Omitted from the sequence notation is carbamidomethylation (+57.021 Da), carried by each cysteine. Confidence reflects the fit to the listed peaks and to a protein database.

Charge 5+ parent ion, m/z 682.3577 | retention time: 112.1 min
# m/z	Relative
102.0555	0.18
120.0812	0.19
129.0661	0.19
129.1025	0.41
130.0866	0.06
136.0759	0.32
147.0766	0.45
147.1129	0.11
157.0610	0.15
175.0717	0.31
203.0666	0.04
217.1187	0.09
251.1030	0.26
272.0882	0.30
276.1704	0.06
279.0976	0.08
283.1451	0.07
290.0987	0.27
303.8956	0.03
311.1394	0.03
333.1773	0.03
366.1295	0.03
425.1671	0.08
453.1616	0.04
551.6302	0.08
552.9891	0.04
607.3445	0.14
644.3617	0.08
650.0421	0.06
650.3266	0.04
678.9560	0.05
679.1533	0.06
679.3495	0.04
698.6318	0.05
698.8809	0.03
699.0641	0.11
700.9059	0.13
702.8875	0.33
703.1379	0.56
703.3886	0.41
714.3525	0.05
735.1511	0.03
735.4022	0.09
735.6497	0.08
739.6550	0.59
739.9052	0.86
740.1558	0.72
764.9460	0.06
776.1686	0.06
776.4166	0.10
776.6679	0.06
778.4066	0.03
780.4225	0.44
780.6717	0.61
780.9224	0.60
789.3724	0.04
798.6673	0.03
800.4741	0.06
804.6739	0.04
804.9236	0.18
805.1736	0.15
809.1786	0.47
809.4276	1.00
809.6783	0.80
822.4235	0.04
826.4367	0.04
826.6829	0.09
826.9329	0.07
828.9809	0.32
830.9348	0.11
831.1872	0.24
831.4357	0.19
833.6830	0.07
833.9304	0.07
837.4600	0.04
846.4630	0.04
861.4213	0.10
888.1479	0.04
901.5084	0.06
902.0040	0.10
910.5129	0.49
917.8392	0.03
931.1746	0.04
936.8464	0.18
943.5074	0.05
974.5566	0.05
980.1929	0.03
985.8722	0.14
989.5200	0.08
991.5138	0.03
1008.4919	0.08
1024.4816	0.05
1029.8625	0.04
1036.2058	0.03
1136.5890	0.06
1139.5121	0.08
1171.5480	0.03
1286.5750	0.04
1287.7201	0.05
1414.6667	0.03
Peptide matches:
1. SSDYFGNGRVTEFKYGAKLGTVIRKWNGEK | 0.99
Modified residues: none; Error: +2.9 ppm; Intensity explained: 32%; Bonds covered: 15 of 29; Residues whose order the peaks leave open: N7-E12, G20-N27, G28-E29
What each peak is:
* 910.5129 = y_16^2
* 147.0766 = a_2
* 129.1025 = y_1-H2O
* 136.0759 = immonium Y
* 828.9809 = y_15^2
* 175.0717 = b_2
* 272.0882 = b_3-H2O
* 290.0987 = b_3
* 120.0812 = immonium F
* 102.0555 = immonium E
* 936.8464 = y_25^3
* 157.0610 = b_2-H2O
* 985.8722 = y_26^3
* 607.3445 = y_16^3
* 700.9059 = y_12^2
* 699.0641 = y_18^3
* 147.1129 = y_1
* 902.0040 = y_16-NH3^2
* 425.1671 = a_4
* 644.3617 = y_11^2
* 764.9460 = y_13^2
* 130.0866 = y_1-NH3
* 1136.5890 = precursor^3
* 800.4741 = y_14^2
* 901.5084 = y_16-H2O^2
* 650.0421 = y_17^3
* 679.1533 = precursor-NH3^5 isotope
* 678.9560 = precursor-NH3^5
* 1287.7201 = y_11
* 974.5566 = y_17^2
* 453.1616 = b_4
* 679.3495 = precursor-NH3^5 2nd isotope
* 552.9891 = y_15^3
* 333.1773 = y_3
* 917.8392 = y_24^3
* 366.1295 = internal-SDY

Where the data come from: Material from Homo sapiens was analysed. The peptides come from proteins digested with trypsin. Method used for fragmentation: HCD.